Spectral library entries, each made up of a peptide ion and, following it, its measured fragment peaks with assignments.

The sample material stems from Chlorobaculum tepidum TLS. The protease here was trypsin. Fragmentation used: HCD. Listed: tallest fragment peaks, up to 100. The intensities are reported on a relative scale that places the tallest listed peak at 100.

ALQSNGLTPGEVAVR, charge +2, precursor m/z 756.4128
[185.128, 14%] b2
[188.103, 3%] internal QS-CO
[198.086, 5%] internal QS-H2O
[199.071, 4%]
[199.180, 2%]
[201.123, 2%]
[202.154, 2%]
[215.138, 2%] internal LT
[216.097, 8%] internal QS
[225.123, 1%]
[225.195, 2%]
[237.123, 2%]
[242.149, 5%] internal LQ
[243.133, 3%]
[257.160, 2%] y2-NH3
[259.103, 3%] internal SNG
[267.109, 2%]
[272.160, 2%] internal GLT
[274.187, 4%] y2
[284.123, 4%] internal PGE
[295.104, 3%]
[311.171, 2%]
[312.130, 4%] internal QSN-H2O
[312.155, 2%]
[313.113, 4%]
[313.186, 7%] b3
[314.171, 2%]
[327.166, 3%]
[328.196, 2%] y3-NH3
[330.140, 2%] internal QSN
[339.166, 2%]
[341.184, 2%]
[342.139, 2%]
[345.224, 7%] y3
[355.198, 3%]
[356.219, 2%]
[357.177, 2%] internal GEVA
[360.880, 2%]
[365.181, 2%]
[368.195, 1%]
[370.135, 11%]
[382.207, 2%] b4-H2O
[383.193, 5%] b4-NH3
[387.163, 3%] internal QSNG
[387.202, 2%]
[399.260, 1%]
[400.219, 3%] b4
[408.187, 2%]
[420.187, 3%]
[425.215, 3%]
[426.196, 2%]
[437.214, 2%]
[438.198, 6%]
[444.292, 13%] y4
[454.230, 6%] internal PGEVA
[455.226, 4%]
[465.206, 2%]
[483.218, 2%]
[508.252, 2%]
[526.261, 2%]
[548.245, 2%]
[549.228, 2%]
[554.257, 5%] b6-NH3
[555.269, 2%]
[566.256, 2%]
[567.244, 2%]
[571.285, 2%] b6
[584.268, 2%]
[599.011, 2%]
[630.358, 5%] y6
[637.826, 2%]
[646.837, 3%]
[655.346, 4%] y13-H2O^2
[656.366, 2%]
[710.384, 6%] y7-NH3
[727.409, 100%] y7
[768.391, 2%] b8-NH3
[784.430, 13%]
[787.390, 2%]
[810.448, 2%] y8-H2O
[811.441, 2%]
[828.366, 2%]
[828.456, 47%] y8
[923.528, 2%] y9-H2O
[941.540, 14%] y9
[954.541, 2%]
[998.562, 38%] y10
[1078.562, 2%]
[1095.583, 4%] y11-NH3
[1112.604, 20%] y11
[1156.617, 2%]
[1164.622, 2%]
[1181.623, 4%] y12-H2O
[1182.617, 9%] y12-NH3
[1199.637, 41%] y12
[1210.604, 2%]
[1293.644, 2%]
[1310.670, 4%] y13-NH3
[1311.666, 4%] y13-NH3 M+1
[1327.689, 3%] y13
How sure: confident, 99%

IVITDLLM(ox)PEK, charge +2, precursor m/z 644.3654
[183.149, 11%]
[185.165, 100%] a2
[187.144, 21%]
[197.128, 12%]
[198.297, 8%]
[199.180, 17%]
[201.124, 11%]
[213.160, 88%] b2
[215.139, 32%]
[227.103, 19%]
[227.176, 10%]
[231.113, 9%]
[240.135, 11%]
[243.134, 18%]
[256.147, 8%]
[278.124, 10%]
[281.221, 10%]
[311.136, 10%]
[330.166, 21%] internal ITD
[335.803, 8%]
[350.303, 8%]
[370.173, 23%]
[371.194, 8%]
[373.209, 40%] y3
[385.209, 11%]
[404.446, 9%]
[413.197, 11%]
[443.251, 14%] internal ITDL
[456.247, 14%] y4-CH4SO
[507.260, 11%]
[520.244, 21%] y4
[580.320, 57%]
[593.008, 8%]
[626.300, 9%]
[633.328, 12%] y5
[682.411, 12%] y6-CH4SO
[732.400, 17%]
[755.167, 10%]
[797.440, 12%] y7-CH4SO
[857.956, 14%]
[861.438, 18%] y7
[898.488, 30%] y8-CH4SO
[962.486, 55%] y8
[996.498, 13%]
[1002.494, 9%]
[1002.946, 10%]
[1011.570, 54%] y9-CH4SO
[1075.571, 41%] y9
[1174.644, 11%] y10
How sure: confident, 99%

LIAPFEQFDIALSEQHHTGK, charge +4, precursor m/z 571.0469
[185.129, 18%] internal IA
[187.144, 16%]
[199.180, 100%] a2
[201.123, 50%] internal LS
[204.134, 16%] y2
[212.065, 12%]
[213.087, 13%]
[215.939, 12%]
[217.133, 28%] internal PF-CO
[224.578, 13%]
[227.175, 50%] b2
[229.093, 19%]
[229.119, 27%] internal DI
[230.658, 12%]
[235.108, 17%] internal FD-CO
[240.098, 14%]
[244.626, 13%]
[245.128, 34%] internal PF
[249.122, 12%] internal FE-CO
[251.150, 17%]
[259.108, 18%] internal FE-H2O
[261.124, 14%]
[263.103, 21%] internal FD
[275.123, 12%] internal HH
[277.119, 13%] internal FE
[298.213, 20%] b3
[300.155, 19%] internal DIA
[305.182, 22%] y3
[310.176, 29%]
[310.856, 12%]
[316.166, 13%] internal APF
[325.185, 12%]
[374.171, 34%] internal PFE
[410.874, 14%]
[414.521, 16%]
[424.226, 14%] y4-H2O
[442.241, 29%] y4
[462.219, 25%] y8^2
[488.246, 64%]
[502.230, 23%] internal PFEQ
[518.763, 17%] y9^2
[536.284, 15%]
[542.326, 15%] b5
[545.271, 14%] y10-H2O^2
[554.281, 49%] y10^2
[579.296, 16%] y5
[610.821, 22%] y11^2
[640.355, 13%]
[649.367, 13%]
[668.337, 27%] y12^2
[672.371, 31%]
[691.413, 17%]
[702.855, 18%]
[706.360, 13%]
[708.364, 15%]
[714.358, 13%]
[733.364, 12%] y13-NH3^2
[736.413, 26%]
[741.869, 40%] y13^2
[755.913, 13%]
[764.322, 19%] internal PFEQFD
[797.393, 20%] y14-NH3^2
[800.416, 39%]
[872.448, 16%]
[885.164, 12%]
[923.431, 79%] y8
[998.143, 13%]
[1002.206, 13%]
[1036.512, 30%] y9
[1107.556, 27%] y10
[1712.758, 16%]
How sure: confident, 99%

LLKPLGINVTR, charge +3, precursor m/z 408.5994
[181.097, 2%]
[182.397, 1%]
[183.113, 3%] internal VT-H2O
[183.149, 28%] internal PL-CO
[186.116, 1%]
[186.123, 18%] internal NV-CO
[197.092, 3%]
[197.164, 5%]
[198.087, 2%]
[199.107, 2%]
[199.171, 3%]
[199.180, 30%] a2
[200.140, 2%] internal IN-CO
[201.123, 5%] internal VT
[206.443, 2%]
[207.111, 3%]
[209.164, 3%] b2-H2O
[211.144, 14%] internal PL
[214.118, 9%] internal NV
[217.133, 3%]
[226.155, 5%] internal KP
[227.175, 7%] b2
[228.116, 14%]
[228.134, 4%] internal IN
[232.140, 2%]
[234.145, 2%]
[241.129, 6%]
[242.186, 4%] internal LK
[245.128, 2%]
[252.171, 3%]
[258.156, 3%] y2-H2O
[259.140, 23%] y2-NH3
[260.197, 3%]
[267.244, 2%]
[268.165, 26%] internal PLG
[276.166, 39%] y2
[280.128, 2%]
[283.176, 6%]
[284.197, 2%] internal LGI
[285.155, 5%] internal GIN
[285.192, 3%]
[286.151, 3%]
[288.203, 2%]
[293.221, 3%]
[295.239, 2%]
[303.241, 7%]
[311.245, 5%]
[315.166, 3%] internal NVT
[321.228, 4%]
[327.203, 6%] internal INV
[339.239, 2%] internal LKP
[351.239, 13%]
[353.255, 11%]
[360.432, 2%]
[367.234, 3%]
[375.235, 32%] y3
[381.249, 9%] internal PLGI
[385.219, 3%]
[394.281, 4%]
[396.260, 31%] internal KPLG
[405.224, 5%]
[412.292, 6%]
[424.255, 5%]
[424.328, 4%]
[435.263, 13%] y8^2
[445.249, 2%]
[454.240, 2%]
[455.223, 3%]
[472.251, 18%] y4-NH3
[478.266, 2%]
[480.354, 3%]
[481.350, 8%]
[489.237, 3%]
[489.278, 100%] y4
[490.797, 3%] y9-NH3^2
[495.292, 3%] internal PLGIN
[499.311, 4%] y9^2
[500.246, 18%]
[503.255, 2%]
[509.345, 8%]
[519.326, 2%]
[537.340, 12%]
[594.431, 4%] a6
[602.363, 7%] y5
[604.417, 6%] b6-H2O
[622.428, 26%] b6
[623.385, 5%]
[632.301, 4%]
[642.358, 8%] y6-NH3
[659.383, 35%] y6
[703.334, 5%]
[735.514, 3%] b7
[755.438, 3%] y7-NH3
[772.467, 23%] y7
[851.512, 2%] y8-H2O
[852.494, 14%] y8-NH3
[869.519, 68%] y8
[1002.038, 2%]
[1002.183, 2%]
How sure: confident, 99%